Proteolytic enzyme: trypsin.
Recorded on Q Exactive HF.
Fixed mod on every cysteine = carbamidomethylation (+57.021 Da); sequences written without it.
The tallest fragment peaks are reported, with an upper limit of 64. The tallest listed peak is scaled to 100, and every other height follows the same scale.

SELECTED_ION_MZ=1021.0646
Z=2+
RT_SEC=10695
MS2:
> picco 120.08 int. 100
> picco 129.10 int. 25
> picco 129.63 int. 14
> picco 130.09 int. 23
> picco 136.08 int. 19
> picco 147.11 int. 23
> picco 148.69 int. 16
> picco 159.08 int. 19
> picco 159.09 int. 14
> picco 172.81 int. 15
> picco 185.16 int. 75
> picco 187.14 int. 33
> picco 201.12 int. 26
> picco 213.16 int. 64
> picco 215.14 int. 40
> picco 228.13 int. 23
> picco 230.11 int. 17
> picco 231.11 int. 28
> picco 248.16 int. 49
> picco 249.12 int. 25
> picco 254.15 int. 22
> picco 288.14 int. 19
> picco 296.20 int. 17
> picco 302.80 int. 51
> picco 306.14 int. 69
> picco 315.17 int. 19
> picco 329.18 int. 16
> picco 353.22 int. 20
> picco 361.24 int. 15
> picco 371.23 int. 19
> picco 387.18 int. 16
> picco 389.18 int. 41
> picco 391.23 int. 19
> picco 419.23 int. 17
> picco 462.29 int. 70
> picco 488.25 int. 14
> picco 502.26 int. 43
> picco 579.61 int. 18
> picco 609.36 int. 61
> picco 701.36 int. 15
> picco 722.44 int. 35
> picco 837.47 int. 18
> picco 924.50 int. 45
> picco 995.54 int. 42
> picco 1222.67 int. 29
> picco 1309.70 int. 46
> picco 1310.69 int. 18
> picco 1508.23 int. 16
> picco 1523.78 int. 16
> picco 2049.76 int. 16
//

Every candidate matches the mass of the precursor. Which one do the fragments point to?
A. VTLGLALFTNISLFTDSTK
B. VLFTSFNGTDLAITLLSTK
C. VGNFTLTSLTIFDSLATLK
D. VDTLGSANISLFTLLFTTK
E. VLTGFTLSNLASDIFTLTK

The answer is E.

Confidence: firm, 99%
Matched peaks:
F immonium: 120.08
y1-H2O: 129.10
y1-NH3: 130.09
y1: 147.11
int TG: 159.08
a2: 185.16
int LT-CO: 187.14
int LS: 201.12
b2: 213.16
int LT: 215.14
int NL: 228.13
int FT-H2O: 231.11
y2: 248.16
int FT: 249.12
int TGF-H2O: 288.14
b3-H2O: 296.20
int TGF: 306.14
int LSN: 315.17
b4-H2O: 353.22
y3: 361.24
b4: 371.23
int LASD: 387.18
int LTGF: 419.23
y4: 462.29
y5: 609.36
y6: 722.44
y7: 837.47
y8: 924.50
y9: 995.54
y11: 1222.67
y12: 1309.70